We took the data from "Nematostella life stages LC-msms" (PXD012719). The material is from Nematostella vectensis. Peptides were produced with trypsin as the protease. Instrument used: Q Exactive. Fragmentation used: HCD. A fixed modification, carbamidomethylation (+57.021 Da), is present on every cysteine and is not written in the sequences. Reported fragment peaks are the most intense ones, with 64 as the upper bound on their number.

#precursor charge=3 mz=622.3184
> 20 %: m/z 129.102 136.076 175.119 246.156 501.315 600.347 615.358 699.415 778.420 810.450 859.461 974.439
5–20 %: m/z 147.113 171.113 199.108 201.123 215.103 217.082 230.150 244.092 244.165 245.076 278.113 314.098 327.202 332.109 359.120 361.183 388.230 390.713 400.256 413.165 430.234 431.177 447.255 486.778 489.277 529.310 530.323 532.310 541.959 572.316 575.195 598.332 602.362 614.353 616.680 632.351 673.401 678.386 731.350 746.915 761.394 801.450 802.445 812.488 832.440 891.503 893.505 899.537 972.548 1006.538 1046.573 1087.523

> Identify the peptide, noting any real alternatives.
{"TKAVSEDQDIYNLNVR": "high"}

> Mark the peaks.
136.08 = imm(Y); 175.12 = y1; 230.15 = b2; 314.10 = internal SED-H2O; 327.20 = internal LNV; 332.11 = internal SED; 359.12 = internal DQD; 388.23 = y3; 400.26 = b4; 431.18 = internal VSED; 501.32 = y4; 598.33 = y5-NH3; 615.36 = y5; 731.35 = b7; 761.39 = y6-NH3; 778.42 = y6; 891.50 = y7; 974.44 = b9; 1006.54 = y8; 1087.52 = b10

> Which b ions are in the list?
b2, b4, b7, b9 and b10.

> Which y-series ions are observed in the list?
y1, y3, y4, y5, y6, y7 and y8.

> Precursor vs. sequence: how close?
The mass error is +0.4 ppm, as the calculated m/z is 622.3182.

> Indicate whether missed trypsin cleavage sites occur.
Missed cleavages: 1; C-terminal to K2.